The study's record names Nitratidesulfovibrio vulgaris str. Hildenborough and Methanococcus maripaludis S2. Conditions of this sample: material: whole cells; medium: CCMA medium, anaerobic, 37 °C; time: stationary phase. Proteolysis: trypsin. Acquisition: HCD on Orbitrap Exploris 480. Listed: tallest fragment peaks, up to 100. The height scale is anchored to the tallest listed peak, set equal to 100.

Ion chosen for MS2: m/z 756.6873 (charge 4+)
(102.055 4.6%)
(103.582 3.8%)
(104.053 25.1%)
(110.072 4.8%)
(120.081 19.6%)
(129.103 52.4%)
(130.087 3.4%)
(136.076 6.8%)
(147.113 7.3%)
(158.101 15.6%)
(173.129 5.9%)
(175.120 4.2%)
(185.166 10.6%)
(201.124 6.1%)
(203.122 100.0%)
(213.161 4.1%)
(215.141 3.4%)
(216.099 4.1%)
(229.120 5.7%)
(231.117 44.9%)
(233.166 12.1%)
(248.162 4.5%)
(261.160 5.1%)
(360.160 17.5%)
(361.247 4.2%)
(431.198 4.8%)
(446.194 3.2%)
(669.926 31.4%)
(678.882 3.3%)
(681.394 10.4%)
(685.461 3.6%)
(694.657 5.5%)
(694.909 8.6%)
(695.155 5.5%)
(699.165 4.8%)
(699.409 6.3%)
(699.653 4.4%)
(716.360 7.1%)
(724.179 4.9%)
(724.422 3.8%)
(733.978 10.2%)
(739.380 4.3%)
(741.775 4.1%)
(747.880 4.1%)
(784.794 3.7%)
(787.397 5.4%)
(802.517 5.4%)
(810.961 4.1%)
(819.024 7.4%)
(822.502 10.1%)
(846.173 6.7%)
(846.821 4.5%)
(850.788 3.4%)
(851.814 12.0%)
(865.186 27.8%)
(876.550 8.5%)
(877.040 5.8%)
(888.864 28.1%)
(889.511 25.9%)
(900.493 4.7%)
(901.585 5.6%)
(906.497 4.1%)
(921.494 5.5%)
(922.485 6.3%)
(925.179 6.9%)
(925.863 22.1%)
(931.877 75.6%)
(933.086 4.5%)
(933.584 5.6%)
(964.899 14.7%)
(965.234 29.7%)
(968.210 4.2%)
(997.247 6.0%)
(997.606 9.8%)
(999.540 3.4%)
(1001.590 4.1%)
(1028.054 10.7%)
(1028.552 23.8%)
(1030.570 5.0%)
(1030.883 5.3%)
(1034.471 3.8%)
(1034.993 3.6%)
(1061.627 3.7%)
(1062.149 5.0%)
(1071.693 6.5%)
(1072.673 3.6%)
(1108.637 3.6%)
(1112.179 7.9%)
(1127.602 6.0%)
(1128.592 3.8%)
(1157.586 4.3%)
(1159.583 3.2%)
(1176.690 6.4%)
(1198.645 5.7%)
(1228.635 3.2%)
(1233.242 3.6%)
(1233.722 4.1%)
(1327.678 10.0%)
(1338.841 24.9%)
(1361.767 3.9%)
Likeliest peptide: MVEAGALETKEIDAVKPGLGLVEKLALTK, probability 99%
Modifications: none; Cleavages seen: 20 of 28; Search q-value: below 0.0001; Protein's organism: Methanococcus maripaludis; Measured neutral mass: 3022.720 Da; Order not fixed by the main ion series: T9-K10, A14-V15, P17-L19, G20-L21, E23-A26
Peak annotations:
102.055  E immonium
104.053  M immonium
129.103  y1-H2O
130.087  y1-NH3
147.113  y1
185.166  internal LV-CO
201.124  internal VE-CO
203.122  a2
213.161  internal LV
215.141  internal LT
229.120  internal VE
231.117  b2
248.162  y2
360.160  b3
361.247  y3
431.198  b4
669.926  y13++
733.978  y14++
741.775  y21+++
784.794  y22+++
802.517  y7
819.024  y16++
822.502  y23+++
846.173  y24+++
865.186  y25+++
876.550  y17++
888.864  y26+++
901.585  y8
931.877  y27+++
933.086  y18++
933.584  y18++ 13C
964.899  y28+++
965.234  y28+++ 13C
997.606  y19++
1071.693  y10
1112.179  y21++
1159.583  b11
1176.690  y22++
1233.242  y23++
1338.841  y13